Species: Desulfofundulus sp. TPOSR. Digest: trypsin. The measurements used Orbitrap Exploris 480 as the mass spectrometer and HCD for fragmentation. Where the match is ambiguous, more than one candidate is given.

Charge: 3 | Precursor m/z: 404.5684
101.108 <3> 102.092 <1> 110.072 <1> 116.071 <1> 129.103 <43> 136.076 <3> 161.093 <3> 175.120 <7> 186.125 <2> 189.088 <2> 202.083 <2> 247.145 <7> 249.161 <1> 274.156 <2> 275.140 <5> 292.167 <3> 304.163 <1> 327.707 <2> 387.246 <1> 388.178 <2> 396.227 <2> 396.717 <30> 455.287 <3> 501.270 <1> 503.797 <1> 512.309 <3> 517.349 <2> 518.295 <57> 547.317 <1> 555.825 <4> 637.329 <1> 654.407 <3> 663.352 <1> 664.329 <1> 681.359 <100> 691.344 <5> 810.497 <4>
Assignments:
mz,ion
101.11,imm(K)
110.07,imm(H)
129.10,y1-H2O
161.09,a2
189.09,b2
327.71,y5(2+)
455.29,y8(2+)
503.80,y9-NH3(2+)
512.31,y9(2+)
517.35,y4
547.32,y10-NH3(2+)
555.83,y10(2+)
654.41,y5
810.50,y7
Rank 1: TSNVGVHTLRK
Confidence in the match: 90%
Chemical formula: C51H90N18O16; Theoretical neutral mass: 1210.6782 Da; Precursor mass error: +4.2 ppm; Observed mass: 1210.683 Da